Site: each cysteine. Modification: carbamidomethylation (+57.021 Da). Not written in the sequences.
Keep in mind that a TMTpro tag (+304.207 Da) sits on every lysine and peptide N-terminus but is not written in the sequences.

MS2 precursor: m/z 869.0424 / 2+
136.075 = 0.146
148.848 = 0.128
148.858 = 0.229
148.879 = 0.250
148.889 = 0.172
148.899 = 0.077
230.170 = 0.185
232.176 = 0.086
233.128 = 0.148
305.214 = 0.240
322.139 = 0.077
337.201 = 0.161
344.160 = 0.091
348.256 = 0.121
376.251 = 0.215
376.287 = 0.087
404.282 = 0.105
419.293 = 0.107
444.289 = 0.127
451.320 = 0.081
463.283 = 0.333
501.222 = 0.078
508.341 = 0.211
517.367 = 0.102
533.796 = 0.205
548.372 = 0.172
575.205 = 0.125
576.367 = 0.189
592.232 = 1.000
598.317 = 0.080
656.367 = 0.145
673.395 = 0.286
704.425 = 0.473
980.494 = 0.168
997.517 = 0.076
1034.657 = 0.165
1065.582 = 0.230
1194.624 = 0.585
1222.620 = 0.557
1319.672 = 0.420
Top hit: ASLQPITTLGK
P(correct): 0.99
Modifications: only the fixed ones
Theoretical neutral mass: 1736.0693 Da
Intensity explained: 24%
Bonds covered: 6 of 10
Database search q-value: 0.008
From protein: Inactive tyrosine-protein kinase 7 (Ptk7, Q8BKG3)
Location: 786-796
Taxon: Mus musculus
Peak identities: intact tag = 305.214, a1 = 348.256, b1 = 376.251, y1 = 451.320, b2 = 463.283, y2 = 508.341, a3 = 548.372, b3 = 576.367, b4 = 704.425

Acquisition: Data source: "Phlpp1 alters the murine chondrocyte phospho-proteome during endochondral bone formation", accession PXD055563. The sample is from Mus musculus. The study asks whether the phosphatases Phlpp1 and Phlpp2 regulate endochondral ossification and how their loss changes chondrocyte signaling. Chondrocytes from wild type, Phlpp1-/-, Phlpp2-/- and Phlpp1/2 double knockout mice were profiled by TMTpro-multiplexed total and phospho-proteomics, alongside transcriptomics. Sample details: material: chondrocytes; extract: total protein (unenriched); fraction: 05. Enzyme: trypsin. What were the spectra measured on? Orbitrap Fusion Lumos.